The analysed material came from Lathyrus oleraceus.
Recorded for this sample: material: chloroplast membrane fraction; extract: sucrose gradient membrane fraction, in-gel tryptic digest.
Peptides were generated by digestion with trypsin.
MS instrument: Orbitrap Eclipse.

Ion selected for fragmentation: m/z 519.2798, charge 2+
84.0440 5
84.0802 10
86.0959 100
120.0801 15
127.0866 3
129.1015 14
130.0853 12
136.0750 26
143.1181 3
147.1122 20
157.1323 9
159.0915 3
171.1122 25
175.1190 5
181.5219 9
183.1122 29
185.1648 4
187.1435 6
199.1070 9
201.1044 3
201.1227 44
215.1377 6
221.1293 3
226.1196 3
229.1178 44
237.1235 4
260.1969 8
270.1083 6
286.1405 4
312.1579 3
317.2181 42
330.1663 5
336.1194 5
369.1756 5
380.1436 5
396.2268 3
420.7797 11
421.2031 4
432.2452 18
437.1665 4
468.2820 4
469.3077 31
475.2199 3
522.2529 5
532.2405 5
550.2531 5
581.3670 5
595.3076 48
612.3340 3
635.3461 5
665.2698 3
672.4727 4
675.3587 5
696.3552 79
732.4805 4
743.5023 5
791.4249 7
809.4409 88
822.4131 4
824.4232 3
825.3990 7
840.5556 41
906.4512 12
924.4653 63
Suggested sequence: LDLTYDGLK (99%)
Mods: none | Monoisotopic mass: 1036.5441 Da | Precursor mass error: +0.9 ppm | Matched intensity: 71% | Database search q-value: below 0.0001
Ions assigned:
84.0440 5 n/a
84.0802 10 K-17 immonium
86.0959 100 L/I immonium
120.0801 15 n/a
127.0866 3 n/a
129.1015 14 y1-18
130.0853 12 y1-17
136.0750 26 Y immonium
143.1181 3 internal-GL-28
147.1122 20 y1
157.1323 9 n/a
159.0915 3 n/a
171.1122 25 internal-GL
175.1190 5 n/a
181.5219 9 n/a
183.1122 29 n/a
185.1648 4 n/a
187.1435 6 internal-LT-28
199.1070 9 n/a
201.1044 3 n/a
201.1227 44 a2
215.1377 6 internal-LT
221.1293 3 n/a
226.1196 3 n/a
229.1178 44 b2
237.1235 4 n/a
260.1969 8 y2
270.1083 6 n/a
286.1405 4 internal-DGL
312.1579 3 n/a
317.2181 42 y3
330.1663 5 internal-DLT
336.1194 5 internal-YDG
369.1756 5 n/a
380.1436 5 internal-TYD
396.2268 3 n/a
420.7797 11 n/a
421.2031 4 n/a
432.2452 18 y4
437.1665 4 internal-TYDG
468.2820 4 n/a
469.3077 31 n/a
475.2199 3 n/a
522.2529 5 n/a
532.2405 5 n/a
550.2531 5 n/a
581.3670 5 n/a
595.3076 48 y5
612.3340 3 n/a
635.3461 5 n/a
665.2698 3 n/a
672.4727 4 n/a
675.3587 5 n/a
696.3552 79 y6
732.4805 4 n/a
743.5023 5 n/a
791.4249 7 y7-18
809.4409 88 y7
822.4131 4 n/a
824.4232 3 n/a
825.3990 7 n/a
840.5556 41 n/a
906.4512 12 y8-18
924.4653 63 y8